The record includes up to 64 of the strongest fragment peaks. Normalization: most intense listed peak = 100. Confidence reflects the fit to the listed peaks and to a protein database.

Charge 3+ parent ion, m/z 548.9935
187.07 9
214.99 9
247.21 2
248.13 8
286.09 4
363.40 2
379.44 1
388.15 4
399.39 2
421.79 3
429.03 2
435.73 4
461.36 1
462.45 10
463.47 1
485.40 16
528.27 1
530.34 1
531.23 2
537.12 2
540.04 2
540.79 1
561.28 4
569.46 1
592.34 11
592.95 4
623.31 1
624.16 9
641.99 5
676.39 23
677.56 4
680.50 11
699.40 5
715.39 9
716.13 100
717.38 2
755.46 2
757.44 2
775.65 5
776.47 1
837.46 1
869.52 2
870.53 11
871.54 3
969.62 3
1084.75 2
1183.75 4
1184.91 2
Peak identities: 248.13 -> y2; 462.45 -> y4; 561.28 -> y5; 676.39 -> y6; 775.65 -> y7; 388.15 -> y7 2+; 624.16 -> y11 2+; 680.50 -> y12 2+; 716.13 -> y13 2+; 214.99 -> b2; 286.09 -> b3; 399.39 -> b4; 757.44 -> b7; 870.53 -> b8; 969.62 -> b9; 485.40 -> b9 2+; 1084.75 -> b10; 1183.75 -> b11; 592.34 -> b11 2+; 641.99 -> b12 2+; 699.40 -> b13 2+; 187.07 -> a2; 463.47 -> y4 M+1; 677.56 -> y6 M+1; 776.47 -> y7 M+1; 1184.91 -> b11 M+1
Call: DVAIK[Label:2H(4)]EPLVDVVDPK[Label:2H(4)]
How sure: 0.99
Modifications: a SILAC label on K5 and a SILAC label on K15; Error: +0.1 ppm; Bond coverage: 10 of 14; Measured neutral mass: 1643.959 Da; Residues the ladder does not order: D1-V2, K5-P7, P14-K15

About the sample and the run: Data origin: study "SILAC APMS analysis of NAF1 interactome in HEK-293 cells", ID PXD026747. Sample source (organism): Homo sapiens. The sample: strain: Flp-In T-REx 293; material: cells; time: 3 h induction. Cleavage enzyme: trypsin. The peptides were measured on LTQ Orbitrap Elite. The fragment scans are low resolution (about ±0.5 m/z).